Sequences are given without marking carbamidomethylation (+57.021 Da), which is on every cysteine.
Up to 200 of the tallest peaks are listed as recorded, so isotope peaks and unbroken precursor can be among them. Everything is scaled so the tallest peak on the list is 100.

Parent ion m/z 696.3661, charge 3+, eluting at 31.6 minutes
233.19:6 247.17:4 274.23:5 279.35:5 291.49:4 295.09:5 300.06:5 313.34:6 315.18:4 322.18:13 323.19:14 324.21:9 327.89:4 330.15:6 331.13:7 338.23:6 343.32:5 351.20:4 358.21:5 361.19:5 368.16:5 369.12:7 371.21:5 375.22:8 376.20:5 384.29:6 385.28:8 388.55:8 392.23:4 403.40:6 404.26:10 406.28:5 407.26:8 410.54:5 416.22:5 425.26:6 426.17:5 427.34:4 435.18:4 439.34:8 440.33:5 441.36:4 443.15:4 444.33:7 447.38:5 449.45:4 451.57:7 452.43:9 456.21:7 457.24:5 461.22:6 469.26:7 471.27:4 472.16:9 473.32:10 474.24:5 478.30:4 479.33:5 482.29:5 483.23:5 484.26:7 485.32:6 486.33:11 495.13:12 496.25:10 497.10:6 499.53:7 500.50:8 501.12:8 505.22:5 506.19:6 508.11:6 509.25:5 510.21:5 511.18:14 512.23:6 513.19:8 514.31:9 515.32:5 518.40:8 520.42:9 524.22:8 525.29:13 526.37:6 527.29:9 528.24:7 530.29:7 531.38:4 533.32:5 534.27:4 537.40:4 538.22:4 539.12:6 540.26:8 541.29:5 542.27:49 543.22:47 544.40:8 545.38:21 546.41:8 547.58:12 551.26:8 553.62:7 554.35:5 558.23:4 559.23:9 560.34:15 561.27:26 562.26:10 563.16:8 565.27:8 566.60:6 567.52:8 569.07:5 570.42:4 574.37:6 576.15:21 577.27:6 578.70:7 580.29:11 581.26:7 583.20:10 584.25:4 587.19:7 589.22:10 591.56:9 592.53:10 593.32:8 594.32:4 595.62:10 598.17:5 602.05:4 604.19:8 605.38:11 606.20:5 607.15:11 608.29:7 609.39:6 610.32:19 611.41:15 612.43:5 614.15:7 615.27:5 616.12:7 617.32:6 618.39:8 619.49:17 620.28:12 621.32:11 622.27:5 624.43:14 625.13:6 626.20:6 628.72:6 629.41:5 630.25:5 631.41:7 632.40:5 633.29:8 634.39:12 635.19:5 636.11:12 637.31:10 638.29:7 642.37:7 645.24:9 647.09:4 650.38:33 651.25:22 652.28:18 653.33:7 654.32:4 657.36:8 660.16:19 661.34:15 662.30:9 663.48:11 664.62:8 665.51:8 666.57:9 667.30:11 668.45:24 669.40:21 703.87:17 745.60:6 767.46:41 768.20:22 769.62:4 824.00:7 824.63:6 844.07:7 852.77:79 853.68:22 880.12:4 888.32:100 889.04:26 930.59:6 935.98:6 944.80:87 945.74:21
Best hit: AQIAGLQSAASSTRPTPSSTR [0.99]
PTMs: none | Monoisotopic mass: 2086.0767 Da | Precursor mass error: -0.1 ppm | Bonds covered: 7 of 20 | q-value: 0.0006 | Precursor neutral mass: 2086.076 Da | Order not fixed by the main ion series: A1-Q2, G5-L6, Q7-S8, A10-S11, S12-R21
Marked peaks:
545.38  y10²⁺
554.35  b6
624.43  y12²⁺
660.16  y13²⁺
767.46  y15²⁺
852.77  y17²⁺
888.32  y18²⁺
944.80  y19²⁺

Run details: Material from Trypanosoma cruzi Dm28c was analysed. Conditions of this sample: strain: Dm28c; genotype: wild type. Protease for the digest: trypsin. The mass spectrometer used for acquisition was LTQ Orbitrap XL ETD. The fragment scans are low resolution (about ±0.5 m/z).